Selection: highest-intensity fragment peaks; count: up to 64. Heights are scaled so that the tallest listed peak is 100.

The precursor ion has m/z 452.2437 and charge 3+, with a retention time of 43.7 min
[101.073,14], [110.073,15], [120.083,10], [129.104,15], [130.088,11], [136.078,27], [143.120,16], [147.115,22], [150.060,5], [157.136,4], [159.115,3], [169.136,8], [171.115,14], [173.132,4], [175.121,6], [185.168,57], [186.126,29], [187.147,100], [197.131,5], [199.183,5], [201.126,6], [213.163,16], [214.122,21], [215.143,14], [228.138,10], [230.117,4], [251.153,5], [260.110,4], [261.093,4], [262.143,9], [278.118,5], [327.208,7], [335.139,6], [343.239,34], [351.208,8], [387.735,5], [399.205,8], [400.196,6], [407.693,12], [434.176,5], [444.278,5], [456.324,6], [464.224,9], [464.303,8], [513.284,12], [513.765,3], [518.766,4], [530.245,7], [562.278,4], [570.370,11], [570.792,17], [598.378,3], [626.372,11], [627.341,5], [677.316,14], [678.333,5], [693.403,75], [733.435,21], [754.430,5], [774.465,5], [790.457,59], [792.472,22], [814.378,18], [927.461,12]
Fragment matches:
m/z 110.073: H immonium
m/z 120.083: F immonium
m/z 129.104: y1-H2O
m/z 130.088: y1-NH3
m/z 147.115: y1
m/z 187.147: a2
m/z 197.131: b2-H2O
m/z 215.143: b2
m/z 262.143: y2
m/z 327.208: int. LNV
m/z 399.205: y3
m/z 407.693: y6++
m/z 513.765: y8++
m/z 530.245: y4
m/z 562.278: y9-NH3++
m/z 570.792: y9++
m/z 627.341: y10++
m/z 677.316: y5
m/z 814.378: y6
m/z 927.461: y7
Assignment: TLNVIHFMHDK
ID confidence: 0.99
Molecular formula: C61H95N17O16S
Mass error: +16.9 ppm
Precursor neutral mass: 1353.709 Da

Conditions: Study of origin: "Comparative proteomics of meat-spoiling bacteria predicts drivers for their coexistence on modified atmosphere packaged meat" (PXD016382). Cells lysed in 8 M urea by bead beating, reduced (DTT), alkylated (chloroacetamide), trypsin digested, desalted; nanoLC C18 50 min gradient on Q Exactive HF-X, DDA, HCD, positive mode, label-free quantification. Conditions of this sample: material: bacterial cells; medium: meat simulation medium; time: exponential growth phase. Digestion: trypsin. Data were collected with HCD fragmentation on Q Exactive HF-X.